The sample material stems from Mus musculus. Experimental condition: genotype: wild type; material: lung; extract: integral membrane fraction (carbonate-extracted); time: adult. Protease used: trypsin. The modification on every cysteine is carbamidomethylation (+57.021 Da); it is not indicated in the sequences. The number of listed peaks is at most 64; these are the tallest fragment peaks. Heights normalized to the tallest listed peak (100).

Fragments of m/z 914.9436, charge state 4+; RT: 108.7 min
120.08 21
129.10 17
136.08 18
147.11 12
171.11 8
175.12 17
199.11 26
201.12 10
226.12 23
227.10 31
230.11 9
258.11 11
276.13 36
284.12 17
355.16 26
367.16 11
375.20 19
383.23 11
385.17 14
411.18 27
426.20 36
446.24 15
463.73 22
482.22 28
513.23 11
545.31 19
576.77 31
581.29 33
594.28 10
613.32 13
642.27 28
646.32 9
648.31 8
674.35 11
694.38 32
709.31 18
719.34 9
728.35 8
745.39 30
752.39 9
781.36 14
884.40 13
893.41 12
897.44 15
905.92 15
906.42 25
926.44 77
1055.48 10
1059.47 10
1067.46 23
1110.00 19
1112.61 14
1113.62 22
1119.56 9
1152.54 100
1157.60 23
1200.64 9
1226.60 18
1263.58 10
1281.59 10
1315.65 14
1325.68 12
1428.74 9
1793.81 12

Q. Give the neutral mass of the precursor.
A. Result 3655.745 Da; calc: (m/z − 1.00728) × 4.

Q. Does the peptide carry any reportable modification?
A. No reportable modification.

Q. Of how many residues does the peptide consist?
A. Number of residues: 34.

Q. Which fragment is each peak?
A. 147.11 = y1 +K | 613.32 = y5 | 728.35 = y6 +D | 926.44 = y8 +PT | 463.73 = y8++ | 1055.48 = y9 +E | 1152.54 = y10 +P | 576.77 = y10++ | 1281.59 = y11 +E | 1793.81 = y16 | 1110.00 = y20++ | 276.13 = b2 +FQ | 375.20 = b3 +V | 446.24 = b4 +A | 545.31 = b5 +V | 674.35 = b6 +E | 745.39 = b7 +A | 1226.60 = b12 | 1325.68 = b13 +V | 129.10 = y1-H2O | 1263.58 = y11-H2O | 171.11 = int VA | 199.11 = int PT | 226.12 = int PQ | 227.10 = int EP | 230.11 = int TQ | 258.11 = int QE | 284.12 = int PAD | 355.16 = int PQE | 385.17 = int PTDA | 411.18 = int PPTD | 426.20 = int PQEA | 482.22 = int PPTDA | 513.23 = int PADTQ | 581.29 = int PPTDAV | 642.27 = int PADTQE | 120.08 = immonium F | 136.08 = immonium Y

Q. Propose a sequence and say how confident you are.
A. FQVAVEAPPTDAVLPQEAPADTQEPEPTDTTTYK (confidence 99%)

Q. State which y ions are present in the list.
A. y1, y5, y6, y8, y9, y10, y11, y16 and y20.